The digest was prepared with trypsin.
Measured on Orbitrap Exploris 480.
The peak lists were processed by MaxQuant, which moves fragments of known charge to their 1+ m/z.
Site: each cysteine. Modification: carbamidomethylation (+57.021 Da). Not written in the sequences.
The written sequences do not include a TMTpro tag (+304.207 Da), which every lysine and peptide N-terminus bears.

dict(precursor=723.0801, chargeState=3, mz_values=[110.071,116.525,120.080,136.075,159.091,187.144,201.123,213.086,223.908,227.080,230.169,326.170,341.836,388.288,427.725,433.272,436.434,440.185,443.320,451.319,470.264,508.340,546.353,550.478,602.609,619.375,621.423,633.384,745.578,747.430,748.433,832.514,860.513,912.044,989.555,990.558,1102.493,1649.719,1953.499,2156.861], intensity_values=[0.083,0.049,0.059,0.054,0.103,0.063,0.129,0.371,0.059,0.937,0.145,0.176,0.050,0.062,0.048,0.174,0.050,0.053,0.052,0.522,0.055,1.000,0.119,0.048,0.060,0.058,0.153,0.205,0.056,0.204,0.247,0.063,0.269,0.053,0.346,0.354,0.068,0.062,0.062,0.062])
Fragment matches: int. LS at 201.123 | int. PD at 213.086 | int. PDI at 326.170 | b1 at 433.272 | y1 at 451.319 | y2 at 508.340 | b2 at 546.353 | y3 at 621.423 | b3 at 633.384 | b4 at 747.430 | a5 at 832.514 | b5 at 860.513 | b6 at 989.555 | b6 isotope at 990.558
Leading candidate: QLSNIEPDIMTLGK
ID confidence: confident
Theoretical neutral mass: 2166.2215 Da
Mass error: -1.4 ppm
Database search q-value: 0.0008
Peptide ends: one end was not made by the enzyme